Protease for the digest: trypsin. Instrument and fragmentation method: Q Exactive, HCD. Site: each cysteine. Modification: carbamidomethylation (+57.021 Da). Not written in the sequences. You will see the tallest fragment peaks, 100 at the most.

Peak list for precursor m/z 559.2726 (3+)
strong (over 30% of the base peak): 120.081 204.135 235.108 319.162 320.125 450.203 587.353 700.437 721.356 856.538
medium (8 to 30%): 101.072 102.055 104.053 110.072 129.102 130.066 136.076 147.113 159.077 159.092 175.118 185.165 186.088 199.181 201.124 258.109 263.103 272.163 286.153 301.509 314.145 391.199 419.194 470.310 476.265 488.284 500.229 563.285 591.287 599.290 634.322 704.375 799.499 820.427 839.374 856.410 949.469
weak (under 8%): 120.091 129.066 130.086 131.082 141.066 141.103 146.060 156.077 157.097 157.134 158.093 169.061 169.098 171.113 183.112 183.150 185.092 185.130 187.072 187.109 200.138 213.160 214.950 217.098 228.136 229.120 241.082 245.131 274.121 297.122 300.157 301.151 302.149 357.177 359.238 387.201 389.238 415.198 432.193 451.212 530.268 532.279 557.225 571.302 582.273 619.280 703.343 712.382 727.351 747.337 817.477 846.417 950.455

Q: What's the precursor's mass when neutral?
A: In daltons, 1674.796, from (m/z − 1.00728) × 3.

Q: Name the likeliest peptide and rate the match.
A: ANQWVQEVSALMDGK
Probability: 0.99

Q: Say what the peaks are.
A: {"721.356": "y7", "319.162": "y3", "450.203": "y4", "204.135": "y2", "102.055": "Imm-E", "634.322": "y6", "101.072": "Imm-Q", "563.285": "y5", "129.102": "y1-H2O", "314.145": "b3", "599.290": "b5", "820.427": "y8", "500.229": "b4", "949.469": "y9", "159.092": "Imm-W", "272.163": "int SAL", "186.088": "b2", "286.153": "a3", "839.374": "b7-NH3", "147.113": "y1", "104.053": "Imm-M", "856.410": "b7", "187.109": "y2-NH3", "727.351": "b6", "301.151": "y3-H2O", "432.193": "y4-H2O", "582.273": "b5-NH3", "158.093": "a2", "357.177": "int VQE", "703.343": "y7-H2O", "169.061": "b2-NH3", "130.086": "y1-NH3", "571.302": "a5", "530.268": "y10-H2O++", "297.122": "b3-NH3"}
Likely also present: DFGVIVEALR (2+), giving y1 175.118, b2 263.103, b3 320.125, y3 359.238, b4 419.194, y4 488.284, b5 532.279, y5 587.353, y6 700.437